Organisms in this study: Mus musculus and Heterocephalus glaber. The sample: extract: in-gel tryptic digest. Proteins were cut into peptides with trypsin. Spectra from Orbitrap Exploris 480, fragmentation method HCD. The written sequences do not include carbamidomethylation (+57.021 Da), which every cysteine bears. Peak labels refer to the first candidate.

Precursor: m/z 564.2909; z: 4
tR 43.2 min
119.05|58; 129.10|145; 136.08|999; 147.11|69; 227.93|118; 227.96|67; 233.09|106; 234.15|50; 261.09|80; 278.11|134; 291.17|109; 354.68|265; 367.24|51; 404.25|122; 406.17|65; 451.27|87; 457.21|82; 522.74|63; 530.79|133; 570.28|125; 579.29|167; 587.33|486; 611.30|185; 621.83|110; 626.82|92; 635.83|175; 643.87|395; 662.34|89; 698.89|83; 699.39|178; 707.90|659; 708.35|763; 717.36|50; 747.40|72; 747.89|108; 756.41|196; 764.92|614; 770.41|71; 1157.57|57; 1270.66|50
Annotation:
136.08: immonium Y
354.68: y5²⁺
451.27: y3
522.74: b9²⁺
570.28: b10-H2O²⁺
579.29: b10²⁺
611.30: y4
626.82: b11-H2O²⁺
635.83: b11²⁺
708.35: y5
717.36: b12²⁺
1157.57: b10
1270.66: b11
Peptide: EAM[Oxidation]KGPREEIIYLPCIYR (fairly confident, 90%)
Mods: oxidation on M3
Monoisotopic mass: 2253.1286 Da
Cleavages seen: 7 of 17
Measured neutral mass: 2253.134 Da
Residues the ladder does not order: E1-E9, I16-R18
Apparently also in the isolation window: YNQILRIEEELGSK/3 at m/z 564.64, with y1 147.11, y2 234.15, b2 278.11, y3 291.17, y4 404.25, b3 406.17, y6 662.34